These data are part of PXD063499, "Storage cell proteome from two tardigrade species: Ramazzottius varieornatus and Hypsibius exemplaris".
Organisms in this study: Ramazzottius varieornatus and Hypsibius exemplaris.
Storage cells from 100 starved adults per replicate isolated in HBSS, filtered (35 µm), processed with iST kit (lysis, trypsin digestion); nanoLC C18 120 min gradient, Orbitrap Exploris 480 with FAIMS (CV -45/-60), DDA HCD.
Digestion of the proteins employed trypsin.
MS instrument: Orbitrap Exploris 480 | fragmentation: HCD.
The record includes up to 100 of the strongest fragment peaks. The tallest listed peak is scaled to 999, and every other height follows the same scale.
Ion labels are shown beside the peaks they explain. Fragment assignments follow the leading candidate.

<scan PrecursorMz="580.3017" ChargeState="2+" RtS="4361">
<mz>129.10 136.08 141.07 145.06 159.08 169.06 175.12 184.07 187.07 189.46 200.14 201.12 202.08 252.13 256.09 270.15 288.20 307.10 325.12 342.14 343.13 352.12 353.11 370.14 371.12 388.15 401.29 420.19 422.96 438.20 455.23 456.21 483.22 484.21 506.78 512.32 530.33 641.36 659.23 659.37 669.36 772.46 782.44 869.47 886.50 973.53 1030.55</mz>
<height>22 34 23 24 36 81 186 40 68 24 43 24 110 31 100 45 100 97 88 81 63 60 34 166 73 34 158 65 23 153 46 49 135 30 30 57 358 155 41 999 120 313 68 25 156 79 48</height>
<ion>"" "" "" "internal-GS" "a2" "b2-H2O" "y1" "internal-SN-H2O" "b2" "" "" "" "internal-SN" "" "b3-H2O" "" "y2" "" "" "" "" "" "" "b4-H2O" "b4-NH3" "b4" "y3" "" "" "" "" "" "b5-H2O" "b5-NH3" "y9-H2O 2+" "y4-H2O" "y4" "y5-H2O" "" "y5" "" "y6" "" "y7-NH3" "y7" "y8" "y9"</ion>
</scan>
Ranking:
1. EGSNIEEILR	0.99
Modified residues: none; Elemental formula: C48H82N14O19; Calculated mass: 1158.5881 Da; Precursor error: +0.7 ppm; Matched intensity: 74%; Cleavages seen: 9 of 9; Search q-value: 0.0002; From protein: Nicotinamide/nicotinic acid mononucleotide adenylyltransferase 3 (RvY_04610-1, A0A1D1USU4); Residues: 169-178; Species: Ramazzottius varieornatus; Observed mass: 1158.589 Da